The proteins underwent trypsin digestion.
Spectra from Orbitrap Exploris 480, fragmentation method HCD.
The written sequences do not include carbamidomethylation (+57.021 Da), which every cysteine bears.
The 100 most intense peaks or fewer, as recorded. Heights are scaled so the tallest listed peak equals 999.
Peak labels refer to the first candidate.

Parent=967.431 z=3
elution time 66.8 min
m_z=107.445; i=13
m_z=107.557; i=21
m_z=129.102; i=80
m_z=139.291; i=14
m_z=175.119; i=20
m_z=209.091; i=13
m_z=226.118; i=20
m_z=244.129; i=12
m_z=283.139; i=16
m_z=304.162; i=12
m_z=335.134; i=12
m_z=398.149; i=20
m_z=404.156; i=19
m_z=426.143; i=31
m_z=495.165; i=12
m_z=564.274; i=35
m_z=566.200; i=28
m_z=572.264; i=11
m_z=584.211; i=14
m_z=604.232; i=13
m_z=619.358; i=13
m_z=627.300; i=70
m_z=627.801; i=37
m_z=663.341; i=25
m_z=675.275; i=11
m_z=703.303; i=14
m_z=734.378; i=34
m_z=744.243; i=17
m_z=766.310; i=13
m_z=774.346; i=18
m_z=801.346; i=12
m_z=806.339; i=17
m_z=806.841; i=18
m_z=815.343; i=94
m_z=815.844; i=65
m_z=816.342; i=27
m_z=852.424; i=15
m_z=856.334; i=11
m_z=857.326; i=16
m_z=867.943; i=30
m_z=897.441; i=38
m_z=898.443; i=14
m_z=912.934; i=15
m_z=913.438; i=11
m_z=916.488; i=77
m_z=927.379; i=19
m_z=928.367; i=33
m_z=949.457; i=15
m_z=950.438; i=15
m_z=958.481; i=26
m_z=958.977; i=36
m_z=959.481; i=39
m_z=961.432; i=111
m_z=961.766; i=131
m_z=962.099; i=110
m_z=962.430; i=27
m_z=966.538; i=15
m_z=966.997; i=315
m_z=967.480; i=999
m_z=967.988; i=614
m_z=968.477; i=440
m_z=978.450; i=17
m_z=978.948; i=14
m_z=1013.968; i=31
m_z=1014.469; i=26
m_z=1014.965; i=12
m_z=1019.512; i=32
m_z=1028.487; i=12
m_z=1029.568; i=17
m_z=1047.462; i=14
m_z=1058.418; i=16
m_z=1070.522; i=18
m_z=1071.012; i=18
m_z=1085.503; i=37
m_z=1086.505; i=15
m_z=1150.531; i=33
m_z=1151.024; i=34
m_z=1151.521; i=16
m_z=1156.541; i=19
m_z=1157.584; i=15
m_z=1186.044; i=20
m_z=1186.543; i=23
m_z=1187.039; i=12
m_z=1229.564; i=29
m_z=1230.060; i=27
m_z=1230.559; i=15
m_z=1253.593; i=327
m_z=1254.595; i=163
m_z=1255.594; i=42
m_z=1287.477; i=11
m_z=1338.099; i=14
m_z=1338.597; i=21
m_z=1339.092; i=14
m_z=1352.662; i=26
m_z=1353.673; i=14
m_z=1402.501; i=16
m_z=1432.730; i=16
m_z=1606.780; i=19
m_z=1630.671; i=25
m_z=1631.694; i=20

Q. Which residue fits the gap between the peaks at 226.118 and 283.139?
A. The residue mass of glycine (G) is 57.021, which matches the gap of 57.021.

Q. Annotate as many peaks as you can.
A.
* 175.119 = y1 +R
* 564.274 = y5
* 663.341 = y6 +V
* 734.378 = y7 +A
* 897.441 = y8 +Y
* 1028.487 = y9 +M
* 1085.503 = y10 +G
* 1156.541 = y11 +A
* 1253.593 = y12 +P
* 627.300 = y12 2+
* 1352.662 = y13 +V
* 912.934 = y17 2+
* 978.450 = y18 2+ +M
* 1013.968 = y19 2+ +A
* 1150.531 = y21 2+ +CL
* 1186.044 = y22 2+ +A
* 1229.564 = y23 2+ +S
* 226.118 = b2 +QP
* 283.139 = b3 +G
* 209.091 = b2-NH3
* 426.143 = b4-NH3
* 584.211 = b6-NH3
* 744.243 = b7-NH3
* 857.326 = b8-NH3
* 927.379 = b9-H2O
* 928.367 = b9-NH3
* 1058.418 = b10-H2O
* 1630.671 = b15-NH3
* 815.343 = b15-H2O 2+
* 961.432 = p-H2O 3+
* 244.129 = DK internal
* 627.801 = y12 2+ iso1
* 815.844 = b15-H2O 2+ iso1
* 816.342 = b15-H2O 2+ iso2
* 898.443 = y8 iso1
* 913.438 = y17 2+ iso1
* 961.766 = p-H2O 3+ iso1
* 962.099 = p-H2O 3+ iso2
* 962.430 = p-H2O 3+ iso3
* 978.948 = y18 2+ iso1
* 1014.469 = y19 2+ iso1
* 1014.965 = y19 2+ iso2
* 1086.505 = y10 iso1
* 1151.024 = y21 2+ iso1
* 1151.521 = y21 2+ iso2
* 1186.543 = y22 2+ iso1
* 1187.039 = y22 2+ iso2
* 1230.060 = y23 2+ iso1
* 1230.559 = y23 2+ iso2
* 1254.595 = y12 iso1
* 1255.594 = y12 iso2
* 1353.673 = y13 iso1

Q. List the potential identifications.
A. QPGCSACLAMNDDKVPAGMYAVSTSNR
Confidence: 99%
Looks chimeric with: SLKGDYNQLPEAPALYR (2+, m/z 968.00): y5 619.358, y8 916.488, b9 1019.512, y9 1029.568, y14 1606.780